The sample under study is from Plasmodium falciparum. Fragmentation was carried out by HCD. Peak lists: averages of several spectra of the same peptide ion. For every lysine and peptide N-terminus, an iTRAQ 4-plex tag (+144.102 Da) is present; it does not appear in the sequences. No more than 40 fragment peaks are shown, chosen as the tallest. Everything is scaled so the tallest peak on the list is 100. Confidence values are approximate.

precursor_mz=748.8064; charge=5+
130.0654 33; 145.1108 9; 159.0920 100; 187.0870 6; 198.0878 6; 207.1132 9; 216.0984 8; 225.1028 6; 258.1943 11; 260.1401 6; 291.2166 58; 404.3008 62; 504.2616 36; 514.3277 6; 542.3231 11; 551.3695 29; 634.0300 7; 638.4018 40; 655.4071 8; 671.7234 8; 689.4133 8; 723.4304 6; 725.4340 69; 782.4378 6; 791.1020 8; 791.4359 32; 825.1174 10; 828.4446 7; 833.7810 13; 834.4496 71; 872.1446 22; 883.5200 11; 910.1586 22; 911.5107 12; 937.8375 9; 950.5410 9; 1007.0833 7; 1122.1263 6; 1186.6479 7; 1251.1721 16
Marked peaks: 291.2166 [y1]; 404.3008 [y2]; 551.3695 [y3]; 638.4018 [y4]; 725.4340 [y5]; 911.5107 [y6]; 258.1943 [b1]; 542.3231 [b3]; 655.4071 [b4]; 883.5200 [b6]; 950.5410 [b12++]; 634.0300 [b12+++]; 1007.0833 [b13++]; 671.7234 [b13+++]; 1122.1263 [b15++]; 1186.6479 [b16++]; 791.4359 [b16+++]; 1251.1721 [b17++]; 834.4496 [b17+++]; 872.1446 [b18+++]; 910.1586 [b19+++]; 514.3277 [a3]; 198.0878 [internal NT-H2O]; 216.0984 [internal NT]; 159.0920 [imm. W]; 145.1108 [tag ion]
Peptide: LFHLIDKNNDKEITEEELNTWSSFLK (confidence 99%)
Formula: C159[13C]12H267N39[15N]4O50
Calculated mass: 3738.9956 Da
Intensity explained: 80%
Bond coverage: 17 of 25
Source protein: Endoplasmic reticulum-resident calcium binding protein (ERC, Q8IIR7)
Species: Plasmodium falciparum